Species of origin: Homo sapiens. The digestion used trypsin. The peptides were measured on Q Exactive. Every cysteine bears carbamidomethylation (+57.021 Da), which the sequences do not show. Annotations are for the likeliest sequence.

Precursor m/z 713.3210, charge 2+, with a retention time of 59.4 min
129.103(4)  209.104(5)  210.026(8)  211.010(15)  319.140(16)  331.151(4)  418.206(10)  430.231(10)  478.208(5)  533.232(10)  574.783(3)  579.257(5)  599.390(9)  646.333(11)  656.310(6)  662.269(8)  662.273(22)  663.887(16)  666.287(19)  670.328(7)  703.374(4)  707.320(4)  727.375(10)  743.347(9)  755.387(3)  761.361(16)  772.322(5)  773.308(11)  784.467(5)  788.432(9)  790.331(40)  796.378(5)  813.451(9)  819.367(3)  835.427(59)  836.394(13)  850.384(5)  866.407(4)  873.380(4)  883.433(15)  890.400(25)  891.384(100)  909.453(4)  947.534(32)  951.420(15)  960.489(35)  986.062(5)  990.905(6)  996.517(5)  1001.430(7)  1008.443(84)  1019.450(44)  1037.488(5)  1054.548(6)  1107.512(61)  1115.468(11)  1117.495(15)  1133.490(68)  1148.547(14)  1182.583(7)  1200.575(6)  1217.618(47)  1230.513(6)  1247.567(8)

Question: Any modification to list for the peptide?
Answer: None.

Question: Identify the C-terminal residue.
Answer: K, lysine.

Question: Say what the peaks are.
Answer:
478.208  y(4)
579.257  y(5) +T
666.287  y(6) +S
836.394  y(8) +GI
951.420  y(9) +D
1008.443  y(10) +G
1107.512  y(11) +V
656.310  y(13)++ +GF
319.140  b(3) +NGF
418.206  b(4) +V
129.103  y(1)-H2O
761.361  y(7)-H2O
819.367  y(8)-NH3

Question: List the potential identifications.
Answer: NGFVGDGISTCNGK
P(correct): 90%
Lower-ranked matches: nothing close